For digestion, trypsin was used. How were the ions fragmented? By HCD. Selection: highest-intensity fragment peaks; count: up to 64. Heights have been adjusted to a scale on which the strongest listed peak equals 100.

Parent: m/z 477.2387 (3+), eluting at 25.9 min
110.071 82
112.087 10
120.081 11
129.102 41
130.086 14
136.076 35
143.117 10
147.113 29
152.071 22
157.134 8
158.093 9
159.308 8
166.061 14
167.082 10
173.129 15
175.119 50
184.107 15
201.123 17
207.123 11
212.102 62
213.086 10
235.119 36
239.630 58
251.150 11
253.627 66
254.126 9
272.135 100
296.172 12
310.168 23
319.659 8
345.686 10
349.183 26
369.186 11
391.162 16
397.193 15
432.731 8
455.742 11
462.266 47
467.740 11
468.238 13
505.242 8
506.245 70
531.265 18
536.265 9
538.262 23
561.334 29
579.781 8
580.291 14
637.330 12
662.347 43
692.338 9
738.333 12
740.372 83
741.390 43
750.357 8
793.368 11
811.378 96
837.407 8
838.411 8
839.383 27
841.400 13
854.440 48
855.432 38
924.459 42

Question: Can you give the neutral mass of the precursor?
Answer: (m/z − 1.00728) × 3 = 1428.694 Da.

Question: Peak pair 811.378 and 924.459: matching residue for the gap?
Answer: A difference of 113.081 is observed; it matches leucine or isoleucine (L/I), residue mass 113.084.

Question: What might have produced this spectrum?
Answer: {"RDPHLACVAYER": "secure"}

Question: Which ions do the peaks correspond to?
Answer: 110.07: Imm-H | 112.09: Imm-R-NH3 | 136.08: Imm-Y | 158.09: y1-NH3 | 175.12: y1 | 207.12: int(PH-CO) | 213.09: int(DP) | 235.12: int(PH) | 251.15: int(HL) | 253.63: b4^2+ | 254.13: b2-H2O | 272.14: b2 | 310.17: b5^2+ | 345.69: b6^2+ | 369.19: b3 | 397.19: b7^2+ | 506.25: b4 | 531.27: y9^2+ | 538.26: y4 | 579.78: y10^2+ | 637.33: y5 | 793.37: b7 | 811.38: y7 | 924.46: y8